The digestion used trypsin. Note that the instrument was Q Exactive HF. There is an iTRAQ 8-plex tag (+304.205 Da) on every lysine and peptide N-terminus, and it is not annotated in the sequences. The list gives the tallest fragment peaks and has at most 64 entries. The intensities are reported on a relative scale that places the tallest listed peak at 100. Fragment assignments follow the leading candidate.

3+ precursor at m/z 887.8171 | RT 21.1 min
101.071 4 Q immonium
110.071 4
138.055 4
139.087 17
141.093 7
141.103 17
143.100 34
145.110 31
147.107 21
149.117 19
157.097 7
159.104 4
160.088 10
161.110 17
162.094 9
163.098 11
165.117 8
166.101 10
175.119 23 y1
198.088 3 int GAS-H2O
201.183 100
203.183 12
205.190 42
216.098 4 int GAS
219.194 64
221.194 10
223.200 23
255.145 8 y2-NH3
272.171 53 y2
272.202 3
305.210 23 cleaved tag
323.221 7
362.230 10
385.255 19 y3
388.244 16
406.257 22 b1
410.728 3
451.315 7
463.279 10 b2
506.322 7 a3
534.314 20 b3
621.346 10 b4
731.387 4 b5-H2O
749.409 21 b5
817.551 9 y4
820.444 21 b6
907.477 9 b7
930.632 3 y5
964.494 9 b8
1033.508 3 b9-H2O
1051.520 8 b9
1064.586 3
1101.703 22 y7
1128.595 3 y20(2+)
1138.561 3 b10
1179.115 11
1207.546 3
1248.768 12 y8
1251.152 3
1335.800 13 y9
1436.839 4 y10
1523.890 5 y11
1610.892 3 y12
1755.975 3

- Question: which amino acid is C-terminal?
  R, arginine.

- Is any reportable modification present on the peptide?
  No modifications to list.

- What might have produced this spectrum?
  1) TGASQASGSSSTSFGNLKLPR | 0.99

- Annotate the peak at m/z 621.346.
  m/z 621.346: b4, the first 4 residues (TGAS), charge 1+.

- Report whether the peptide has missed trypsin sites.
  Yes, 1; the enzyme did not cut after K18.